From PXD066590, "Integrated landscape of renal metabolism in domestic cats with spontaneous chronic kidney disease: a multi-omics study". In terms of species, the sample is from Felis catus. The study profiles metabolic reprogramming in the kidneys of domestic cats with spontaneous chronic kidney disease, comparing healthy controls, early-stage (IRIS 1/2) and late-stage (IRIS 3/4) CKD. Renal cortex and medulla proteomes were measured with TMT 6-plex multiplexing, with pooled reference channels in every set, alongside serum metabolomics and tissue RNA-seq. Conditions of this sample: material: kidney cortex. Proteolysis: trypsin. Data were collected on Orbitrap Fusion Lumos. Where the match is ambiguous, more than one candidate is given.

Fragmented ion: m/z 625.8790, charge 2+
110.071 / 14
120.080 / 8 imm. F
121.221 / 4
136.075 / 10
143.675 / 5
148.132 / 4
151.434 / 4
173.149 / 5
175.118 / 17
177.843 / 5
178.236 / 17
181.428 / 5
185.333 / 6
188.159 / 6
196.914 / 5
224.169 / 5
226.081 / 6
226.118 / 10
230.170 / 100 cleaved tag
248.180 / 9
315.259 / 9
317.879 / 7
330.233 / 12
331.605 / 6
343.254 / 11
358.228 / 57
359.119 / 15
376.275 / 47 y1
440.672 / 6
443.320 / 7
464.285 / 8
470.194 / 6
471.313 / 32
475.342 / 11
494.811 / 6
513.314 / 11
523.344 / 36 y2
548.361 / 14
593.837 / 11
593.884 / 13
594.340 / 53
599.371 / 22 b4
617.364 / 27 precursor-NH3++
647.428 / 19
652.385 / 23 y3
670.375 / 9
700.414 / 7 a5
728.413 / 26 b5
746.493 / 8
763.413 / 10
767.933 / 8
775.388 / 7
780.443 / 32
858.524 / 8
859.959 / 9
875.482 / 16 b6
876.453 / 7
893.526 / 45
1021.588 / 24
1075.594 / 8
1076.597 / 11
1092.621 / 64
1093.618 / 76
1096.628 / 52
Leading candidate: SPK[TMT6plex]GEFK[TMT6plex] [70%]